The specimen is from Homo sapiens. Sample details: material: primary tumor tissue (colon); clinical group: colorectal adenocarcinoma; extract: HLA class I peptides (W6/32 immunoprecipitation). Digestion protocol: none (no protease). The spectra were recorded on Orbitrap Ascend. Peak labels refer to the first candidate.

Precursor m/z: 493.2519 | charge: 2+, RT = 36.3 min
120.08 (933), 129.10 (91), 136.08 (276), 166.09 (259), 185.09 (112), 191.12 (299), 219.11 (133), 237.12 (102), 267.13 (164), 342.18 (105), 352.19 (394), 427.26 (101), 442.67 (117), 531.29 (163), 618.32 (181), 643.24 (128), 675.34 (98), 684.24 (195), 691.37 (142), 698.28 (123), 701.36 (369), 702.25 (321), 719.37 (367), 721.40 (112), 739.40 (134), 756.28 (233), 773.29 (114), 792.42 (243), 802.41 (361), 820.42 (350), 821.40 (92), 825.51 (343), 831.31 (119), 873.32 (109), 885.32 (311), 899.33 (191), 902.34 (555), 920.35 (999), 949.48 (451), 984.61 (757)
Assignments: immonium F 120.08, y1 166.09, y2 267.13, b5 531.29, b6 618.32, a7 691.37, b7-H2O 701.36, b7 719.37, a8 792.42, b8-H2O 802.41, b8 820.42
Putative peptide: RSVSTSTTF
Estimated confidence: high
Alternatives: none
Calculated monoisotopic mass: 984.4876 Da
Share of listed intensity explained: 33%
Source protein: DnaJ homolog subfamily B member 2 (DNAJB2, P25686)
Location: 165-173
Measured neutral mass: 984.489 Da
Order taken from the database: R1-T5